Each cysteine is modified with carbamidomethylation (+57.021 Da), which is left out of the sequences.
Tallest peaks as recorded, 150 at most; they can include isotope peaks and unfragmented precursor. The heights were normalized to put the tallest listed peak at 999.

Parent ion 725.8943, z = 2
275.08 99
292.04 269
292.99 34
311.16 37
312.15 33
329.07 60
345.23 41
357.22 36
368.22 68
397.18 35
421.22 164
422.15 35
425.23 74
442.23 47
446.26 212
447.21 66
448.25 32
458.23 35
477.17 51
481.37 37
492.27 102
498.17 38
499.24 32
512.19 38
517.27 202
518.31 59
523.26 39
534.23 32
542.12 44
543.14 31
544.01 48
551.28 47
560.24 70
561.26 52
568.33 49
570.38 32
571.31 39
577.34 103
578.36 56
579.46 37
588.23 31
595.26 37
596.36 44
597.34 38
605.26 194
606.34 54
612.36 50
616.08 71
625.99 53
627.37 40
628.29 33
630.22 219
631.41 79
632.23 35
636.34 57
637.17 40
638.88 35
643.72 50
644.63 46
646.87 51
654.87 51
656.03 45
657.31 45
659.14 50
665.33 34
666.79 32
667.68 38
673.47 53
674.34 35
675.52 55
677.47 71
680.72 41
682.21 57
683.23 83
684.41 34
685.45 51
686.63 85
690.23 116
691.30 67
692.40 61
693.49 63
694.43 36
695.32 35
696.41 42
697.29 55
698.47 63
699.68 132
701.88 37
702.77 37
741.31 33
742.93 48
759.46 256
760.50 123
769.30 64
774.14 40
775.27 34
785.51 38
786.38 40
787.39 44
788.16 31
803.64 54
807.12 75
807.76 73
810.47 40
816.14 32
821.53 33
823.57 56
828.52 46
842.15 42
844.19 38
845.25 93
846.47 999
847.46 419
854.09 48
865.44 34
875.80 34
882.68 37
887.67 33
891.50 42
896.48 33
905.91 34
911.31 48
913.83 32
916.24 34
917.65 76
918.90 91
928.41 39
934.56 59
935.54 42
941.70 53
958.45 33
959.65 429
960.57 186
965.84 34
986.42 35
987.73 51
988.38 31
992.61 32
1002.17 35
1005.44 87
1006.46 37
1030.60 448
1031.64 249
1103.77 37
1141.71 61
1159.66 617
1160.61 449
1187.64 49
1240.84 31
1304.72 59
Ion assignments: 275.08 = b2-NH3, 292.04 = b2, 345.23 = y3, 421.22 = b3, 422.15 = b3 iso1, 446.26 = y4, 447.21 = y4 iso1, 492.27 = b4, 517.27 = y5, 518.31 = y5 iso1, 577.34 = a5, 588.23 = b5-NH3, 605.26 = b5, 606.34 = b5 iso1, 612.36 = y6-H2O, 759.46 = y7, 760.50 = y7 iso1, 846.47 = y8, 847.46 = y8 iso1, 959.65 = y9, 960.57 = y9 iso1, 1005.44 = b9, 1006.46 = b9 iso1, 1030.60 = y10, 1031.64 = y10 iso1, 1159.66 = y11, 1160.61 = y11 iso1, 1304.72 = b12
Proposed peptide: YQEALSELATVVK - very strong
Modifications: none
Elemental formula: C65H107N15O22
Mass error: +1.7 ppm
Matched intensity: 50%
Bond coverage: 9 of 12
Measured neutral mass: 1449.774 Da

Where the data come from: Species listed for the study: Mus musculus and Rattus norvegicus. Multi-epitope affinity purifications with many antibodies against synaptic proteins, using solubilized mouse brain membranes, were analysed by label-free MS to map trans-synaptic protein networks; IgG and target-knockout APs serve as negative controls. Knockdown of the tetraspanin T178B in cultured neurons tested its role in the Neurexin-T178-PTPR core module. Conditions of this sample: material: brain membrane fraction; treatment: affinity purification with anti-NRX1A; method: Orbitrap Elite, CID top10. enzyme=trypsin. Fragments were measured at unit resolution, so match them within 0.5 m/z.